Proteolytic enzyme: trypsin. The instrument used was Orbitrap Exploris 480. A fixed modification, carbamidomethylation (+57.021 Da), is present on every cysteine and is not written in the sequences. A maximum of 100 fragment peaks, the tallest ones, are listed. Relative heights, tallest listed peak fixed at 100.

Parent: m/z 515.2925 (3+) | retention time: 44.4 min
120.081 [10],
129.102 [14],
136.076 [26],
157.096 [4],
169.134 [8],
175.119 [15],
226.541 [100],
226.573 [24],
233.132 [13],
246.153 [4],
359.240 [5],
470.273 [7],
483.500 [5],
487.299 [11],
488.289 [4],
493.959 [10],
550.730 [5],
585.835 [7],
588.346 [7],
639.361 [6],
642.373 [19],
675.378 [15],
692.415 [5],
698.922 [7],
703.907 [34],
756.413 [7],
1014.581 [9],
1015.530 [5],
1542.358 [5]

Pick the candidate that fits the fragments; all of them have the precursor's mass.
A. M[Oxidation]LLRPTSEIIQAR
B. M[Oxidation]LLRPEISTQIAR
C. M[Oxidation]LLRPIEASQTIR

B fits best. Match counts for b and y ions: 6 for A, 10 for B and 5 for C.

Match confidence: 99%
Fragment matches: [(175.119, "y1"), (233.132, "a2"), (246.153, "y2"), (359.240, "y3"), (470.273, "y4-NH3"), (487.299, "y4"), (493.959, "parent-CH4SO^3"), (585.835, "y10^2"), (588.346, "y5"), (642.373, "y11^2"), (675.378, "y6"), (698.922, "y12^2"), (756.413, "b6")]